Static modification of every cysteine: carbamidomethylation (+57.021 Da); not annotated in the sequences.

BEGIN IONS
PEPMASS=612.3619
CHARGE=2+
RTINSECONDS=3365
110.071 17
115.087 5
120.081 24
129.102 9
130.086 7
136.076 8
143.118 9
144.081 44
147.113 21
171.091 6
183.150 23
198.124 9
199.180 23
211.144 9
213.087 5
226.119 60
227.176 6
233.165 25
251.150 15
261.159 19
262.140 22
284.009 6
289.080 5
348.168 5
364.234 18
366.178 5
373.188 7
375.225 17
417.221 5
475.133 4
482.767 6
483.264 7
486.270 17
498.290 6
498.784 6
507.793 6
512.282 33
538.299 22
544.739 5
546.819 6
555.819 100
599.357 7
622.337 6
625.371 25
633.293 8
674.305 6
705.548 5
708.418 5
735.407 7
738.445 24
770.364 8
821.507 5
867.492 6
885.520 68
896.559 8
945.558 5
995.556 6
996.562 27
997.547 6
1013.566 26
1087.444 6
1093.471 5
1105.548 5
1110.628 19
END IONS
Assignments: 147.113 is y1 +K; 262.140 is y2 +D; 375.225 is y3 +L; 512.282 is y4 +H; 625.371 is y5 +L; 738.445 is y6 +L; 885.520 is y7 +F; 1013.566 is y8 +Q; 1110.628 is y9 +P; 555.819 is y9²⁺; 211.144 is b2 +LP; 486.270 is b4 +QF; 599.357 is b5 +L; 129.102 is y1-H2O; 130.086 is y1-NH3; 995.556 is y8-H2O; 996.562 is y8-NH3; 498.290 is y8-H2O²⁺; 498.784 is y8-NH3²⁺; 546.819 is y9-H2O²⁺; 945.558 is b8-NH3; 183.150 is a2; 198.124 is PQ-CO internal; 199.180 is LL-CO internal; 226.119 is PQ internal; 227.176 is LL internal; 233.165 is FL-CO internal; 251.150 is LH internal; 261.159 is FL internal; 364.234 is LLH internal; 366.178 is HLD internal; 373.188 is PQF internal; 110.071 is Imm-H; 120.081 is Imm-F
Possible peptides: {"LPQFLLHLDK": 0.99}
Elemental formula: C59H94N14O14; Theoretical neutral mass: 1222.7074 Da; Mass error: +1.5 ppm; Intensity explained: 75%; Measured neutral mass: 1222.709 Da; Order taken from the database: none

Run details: Sample: Homo sapiens. Spectra were acquired by HCD fragmentation.